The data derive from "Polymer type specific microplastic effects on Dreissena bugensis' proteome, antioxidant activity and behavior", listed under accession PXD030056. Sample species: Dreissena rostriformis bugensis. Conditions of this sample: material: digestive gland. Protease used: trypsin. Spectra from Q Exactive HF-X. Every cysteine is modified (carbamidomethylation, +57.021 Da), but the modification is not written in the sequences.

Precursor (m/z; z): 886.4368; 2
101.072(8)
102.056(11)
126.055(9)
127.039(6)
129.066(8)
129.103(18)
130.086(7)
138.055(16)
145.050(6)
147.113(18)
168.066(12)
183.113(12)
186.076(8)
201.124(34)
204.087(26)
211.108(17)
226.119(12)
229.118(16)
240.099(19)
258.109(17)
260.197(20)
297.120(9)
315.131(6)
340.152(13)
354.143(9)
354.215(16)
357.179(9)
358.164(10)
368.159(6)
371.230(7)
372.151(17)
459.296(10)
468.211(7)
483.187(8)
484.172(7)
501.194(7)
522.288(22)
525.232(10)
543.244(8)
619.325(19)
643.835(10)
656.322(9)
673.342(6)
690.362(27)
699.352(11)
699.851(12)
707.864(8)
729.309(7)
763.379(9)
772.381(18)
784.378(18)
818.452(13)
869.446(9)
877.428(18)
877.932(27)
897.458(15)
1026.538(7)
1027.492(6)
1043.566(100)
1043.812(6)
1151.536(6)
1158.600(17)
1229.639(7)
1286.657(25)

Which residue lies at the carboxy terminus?
Lysine, written K.

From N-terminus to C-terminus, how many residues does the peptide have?
Residue count: 16.

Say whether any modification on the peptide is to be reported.
No.

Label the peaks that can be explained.
y1 +K = 147.113; y2 +L = 260.197; y4 +AQ = 459.296; y5 +C = 619.325; y6 +A = 690.362; y7 +K = 818.452; y9 +PQ = 1043.566; y9++ = 522.288; y10 +D = 1158.600; y11 +A = 1229.639; y12 +G = 1286.657; y12++ = 643.835; y13++ +Q = 707.864; y14++ +E = 772.381; b2 +EV = 229.118; b3 +E = 358.164; b5 +QG = 543.244; b7 +AD = 729.309; y1-H2O = 129.103; y1-NH3 = 130.086; y3-NH3 = 371.230; y6-NH3 = 673.342; y9-NH3 = 1026.538; y13-NH3++ = 699.352; y14-H2O++ = 763.379; b2-H2O = 211.108; b3-H2O = 340.152; b4-H2O = 468.211; b5-H2O = 525.232; a1 = 102.056; a2 = 201.124; p-H2O++ = 877.428; p-NH3++ = 877.932; internal-GA = 129.066; internal-PQ = 226.119; internal-EQ-H2O = 240.099; internal-EQ = 258.109; internal-EQG-H2O = 297.120; internal-EQG = 315.131; internal-PQK = 354.215; internal-VEQ = 357.179; internal-QGAD = 372.151; internal-PQKACA = 656.322; Imm-Q = 101.072; y13-NH3++ 13C = 699.851

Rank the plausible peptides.
1) EVEQGADPQKACAQLK (confidence 0.99)

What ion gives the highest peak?
m/z 1043.566 is assigned as y9, that is, the last 9 residues (PQKACAQLK), charge 1+.

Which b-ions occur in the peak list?
b2, b3, b5 and b7.